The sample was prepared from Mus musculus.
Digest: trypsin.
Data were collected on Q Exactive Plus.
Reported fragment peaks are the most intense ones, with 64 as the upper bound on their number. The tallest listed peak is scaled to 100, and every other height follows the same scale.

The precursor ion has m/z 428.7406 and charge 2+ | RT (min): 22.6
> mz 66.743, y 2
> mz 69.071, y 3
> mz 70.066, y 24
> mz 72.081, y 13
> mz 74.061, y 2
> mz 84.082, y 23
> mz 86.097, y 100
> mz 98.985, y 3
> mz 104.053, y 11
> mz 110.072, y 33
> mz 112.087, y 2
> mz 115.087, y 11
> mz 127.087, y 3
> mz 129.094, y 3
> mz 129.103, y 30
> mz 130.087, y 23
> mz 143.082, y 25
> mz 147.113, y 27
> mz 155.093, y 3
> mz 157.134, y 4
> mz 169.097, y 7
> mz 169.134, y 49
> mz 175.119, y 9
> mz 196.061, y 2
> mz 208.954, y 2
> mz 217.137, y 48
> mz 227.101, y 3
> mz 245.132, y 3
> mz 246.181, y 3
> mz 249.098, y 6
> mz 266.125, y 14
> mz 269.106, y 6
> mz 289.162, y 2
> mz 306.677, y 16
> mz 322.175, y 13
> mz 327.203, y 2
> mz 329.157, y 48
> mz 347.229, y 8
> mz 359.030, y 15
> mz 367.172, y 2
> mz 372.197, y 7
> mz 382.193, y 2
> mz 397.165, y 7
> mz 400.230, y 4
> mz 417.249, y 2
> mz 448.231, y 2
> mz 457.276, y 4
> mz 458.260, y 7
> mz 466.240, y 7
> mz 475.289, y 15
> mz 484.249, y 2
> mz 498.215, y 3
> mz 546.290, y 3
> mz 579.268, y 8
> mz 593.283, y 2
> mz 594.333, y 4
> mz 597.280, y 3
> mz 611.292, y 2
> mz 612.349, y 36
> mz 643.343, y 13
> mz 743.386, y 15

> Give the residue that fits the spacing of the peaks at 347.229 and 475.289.
Delta = 128.060; match: glutamine (Q) (residue mass 128.059).

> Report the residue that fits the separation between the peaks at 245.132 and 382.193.
The two peaks differ by 137.061; this matches histidine (H), residue mass 137.059.

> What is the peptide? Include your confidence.
IMHQTVK, 0.99

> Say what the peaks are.
72.081 [immonium V], 74.061 [immonium T], 84.082 [immonium K-17], 86.097 [immonium L/I], 104.053 [immonium M], 110.072 [immonium H], 129.103 [y1-18], 130.087 [y1-17], 147.113 [y1], 217.137 [a2], 245.132 [b2], 246.181 [y2], 266.125 [int HQ], 269.106 [int MH], 306.677 [y5^2+], 347.229 [y3], 367.172 [int HQT], 372.197 [y6^2+], 382.193 [b3], 397.165 [int MHQ], 457.276 [y4-18], 458.260 [y4-17], 466.240 [int HQTV], 475.289 [y4], 498.215 [int MHQT], 593.283 [b5-18], 594.333 [y5-18], 611.292 [b5], 612.349 [y5], 743.386 [y6]